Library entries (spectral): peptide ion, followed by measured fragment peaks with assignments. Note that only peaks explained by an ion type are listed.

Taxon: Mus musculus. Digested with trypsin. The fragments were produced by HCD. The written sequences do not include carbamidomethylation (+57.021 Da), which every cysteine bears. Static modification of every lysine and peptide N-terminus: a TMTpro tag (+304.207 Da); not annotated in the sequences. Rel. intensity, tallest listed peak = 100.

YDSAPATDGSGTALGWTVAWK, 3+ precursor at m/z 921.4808
1668.805:8% b15
1611.786:9% b14
1498.702:11% b13
1427.666:5% b12
1326.614:5% b11
1269.593:10% b10
1264.737:6% y8
1182.561:6% b9
1151.653:21% y7
1125.538:20% b8
1094.632:10% y6
1010.510:13% b7
992.499:4% b7-H2O
909.464:31% b6
908.553:27% y5
807.505:27% y4
741.375:100% b4
723.364:9% b4-H2O
713.379:10% a4
708.436:71% y3
670.336:16% b3
637.399:73% y2
583.307:12% b2
468.278:5% b1
451.320:58% y1
385.172:8% internal-PATD
159.092:19% imm W
Assignment confidence: near certain

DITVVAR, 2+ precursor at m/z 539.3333
903.552:25% b6
832.510:43% b5
733.443:60% b4
715.430:11% b4-H2O
658.424:100% y6
634.374:30% b3
616.363:12% b3-H2O
545.340:5% y5
533.327:13% b2
530.329:13% parent-H2O²⁺
444.293:6% y4
420.242:28% b1
328.198:8% y3-NH3
246.156:6% y2
229.129:24% y2-NH3
175.119:83% y1
158.092:18% y1-NH3
Assignment confidence: near certain

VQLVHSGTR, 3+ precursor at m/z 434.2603
897.490:19% y8
880.464:3% y8-NH3
769.432:16% y7
744.494:32% b4
716.499:5% a4
656.347:32% y6
645.426:78% b3
617.431:11% a3
557.279:100% y5
540.251:7% y5-NH3
539.269:8% y5-H2O
532.342:94% b2
504.346:3% a2
441.280:4% b5²⁺
428.257:4% parent-H2O³⁺
420.220:74% y4
404.283:50% b1
403.194:4% y4-NH3
402.209:3% y4-H2O
376.288:8% a1
333.188:13% y3
328.678:4% y6²⁺
305.214:6% whole tag
279.143:38% y5²⁺
270.138:16% y5-H2O²⁺
237.135:5% internal-VH
225.098:9% internal-HS
175.119:15% y1
158.092:6% y1-NH3
Assignment confidence: near certain

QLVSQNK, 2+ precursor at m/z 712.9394
992.606:39% y6
974.559:20% b6
879.523:48% y5
860.516:22% b5
842.504:11% b5-H2O
780.453:100% y4
732.458:25% b4
704.427:58% parent-NH3²⁺
693.422:20% y3
645.425:75% b3
565.363:31% y2
546.357:58% b2
451.320:30% y1
433.273:73% b1
405.279:17% a1
305.215:24% whole tag
Assignment confidence: near certain

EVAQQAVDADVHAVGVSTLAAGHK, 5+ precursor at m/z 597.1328
976.530:6% y17²⁺
787.475:10% y5
776.451:29% y13²⁺
750.745:12% y20³⁺
732.422:41% b4
716.438:12% y4
708.058:49% y19³⁺
707.921:27% y12²⁺
684.379:47% y18³⁺
672.403:22% y11²⁺
651.356:41% y17³⁺
645.400:19% y3
622.868:22% y10²⁺
613.014:15% y16³⁺
604.363:89% b3
588.379:10% y2
550.992:14% y14³⁺
533.326:100% b2
517.970:14% y13³⁺
451.320:17% y1
434.257:34% b1
394.241:6% y5²⁺
358.723:8% y4²⁺
323.204:10% y3²⁺
294.693:17% y2²⁺
257.125:7% internal-QQ
200.103:21% internal-AQ
110.071:12% imm H
Assignment confidence: near certain